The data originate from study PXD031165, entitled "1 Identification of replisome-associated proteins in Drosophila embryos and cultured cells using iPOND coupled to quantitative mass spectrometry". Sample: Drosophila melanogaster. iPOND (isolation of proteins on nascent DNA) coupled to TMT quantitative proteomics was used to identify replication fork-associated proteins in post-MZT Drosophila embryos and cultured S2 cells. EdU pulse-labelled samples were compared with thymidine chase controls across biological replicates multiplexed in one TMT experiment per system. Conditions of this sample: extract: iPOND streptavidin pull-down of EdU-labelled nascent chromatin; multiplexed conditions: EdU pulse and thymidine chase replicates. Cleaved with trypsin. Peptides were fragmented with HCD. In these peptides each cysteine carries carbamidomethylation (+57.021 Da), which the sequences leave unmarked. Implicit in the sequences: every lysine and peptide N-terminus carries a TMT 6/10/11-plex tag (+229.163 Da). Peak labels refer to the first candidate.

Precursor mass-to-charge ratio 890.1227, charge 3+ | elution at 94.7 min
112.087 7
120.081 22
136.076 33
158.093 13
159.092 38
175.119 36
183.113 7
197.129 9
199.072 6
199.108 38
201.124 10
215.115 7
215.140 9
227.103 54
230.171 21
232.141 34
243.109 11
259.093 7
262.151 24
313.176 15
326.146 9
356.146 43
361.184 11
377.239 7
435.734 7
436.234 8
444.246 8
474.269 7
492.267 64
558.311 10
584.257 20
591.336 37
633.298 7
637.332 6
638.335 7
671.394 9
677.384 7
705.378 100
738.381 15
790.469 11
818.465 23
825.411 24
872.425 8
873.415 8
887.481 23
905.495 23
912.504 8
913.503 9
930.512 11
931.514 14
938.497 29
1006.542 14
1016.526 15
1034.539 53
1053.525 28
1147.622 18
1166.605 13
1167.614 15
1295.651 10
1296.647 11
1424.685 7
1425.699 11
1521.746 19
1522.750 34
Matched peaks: {"175.12": "y1 +R", "232.14": "y2 +G", "361.18": "y3 +E", "474.27": "y4 +I", "637.33": "y5 +Y", "738.38": "y6 +T", "825.41": "y7 +S", "938.50": "y8 +L", "1053.53": "y9 +D", "1166.61": "y10 +I", "1295.65": "y11 +E", "1424.69": "y12 +E", "1521.75": "y13 +P", "377.24": "b1 +F", "492.27": "b2 +D", "591.34": "b3 +V", "705.38": "b4 +N", "818.47": "b5 +I", "905.50": "b6 +S", "1034.54": "b7 +E", "1147.62": "b8 +L", "158.09": "y1-NH3", "215.12": "y2-NH3", "887.48": "b6-H2O", "1016.53": "b7-H2O", "677.38": "a4", "790.47": "a5", "1006.54": "a7", "183.11": "int. IS-H2O", "199.11": "int. PE-CO", "201.12": "int. IS", "227.10": "int. PE", "259.09": "int. EE", "356.15": "int. PEE", "584.26": "int. PEEID", "112.09": "imm. R-NH3", "120.08": "imm. F", "136.08": "imm. Y", "230.17": "intact tag", "1167.61": "y10+i", "1296.65": "y11+i", "1425.70": "y12+i", "1522.75": "y13+i"}
Leading candidate: FDVNISELPEEIDLSTYIEGR
Conf.: very high, 99%
Next best: none found
Modifications: only the fixed ones | Chemical formula: C116[13C]4H187N26[15N]O41 | Calculated monoisotopic mass: 2667.3482 Da | Intensity explained: 81% | Backbone bonds with an ion: 20 of 20 | Protein: ATP-dependent RNA helicase WM6 (Hel25E, Q27268) | Position in protein: 404-424